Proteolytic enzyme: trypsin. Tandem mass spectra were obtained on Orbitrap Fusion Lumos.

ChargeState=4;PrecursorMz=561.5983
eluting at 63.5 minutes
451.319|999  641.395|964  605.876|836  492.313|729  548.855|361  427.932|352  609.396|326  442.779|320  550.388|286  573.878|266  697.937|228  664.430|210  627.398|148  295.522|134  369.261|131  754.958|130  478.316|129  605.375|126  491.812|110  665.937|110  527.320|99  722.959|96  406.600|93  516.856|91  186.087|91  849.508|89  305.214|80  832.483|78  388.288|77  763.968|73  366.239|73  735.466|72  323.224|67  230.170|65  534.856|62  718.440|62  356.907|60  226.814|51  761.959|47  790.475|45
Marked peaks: int NA at 186.087 | tag ion at 305.214 | b1++ at 369.261 | b2++ at 442.779 | y1 at 451.319 | b3++ at 492.313 | b4++ at 548.855 | y2 at 550.388 | b5++ at 605.876 | b6++ at 641.395 | y3 at 664.430 | b7++ at 697.937 | y4-NH3 at 718.440 | y4 at 735.466 | b8++ at 754.958 | b9++ at 790.475 | y5-NH3 at 832.483 | y5 at 849.508
Proposed sequence: [+304.2071]-K[+304.2071]M[+15.9949]VINALNANVK[+304.2071] [almost certain, 99%]
Formula: C81[13C]21H178N20[15N]6O26S; Explained intensity: 68%; Bonds covered: 11 of 11; Measured neutral mass: 2242.364 Da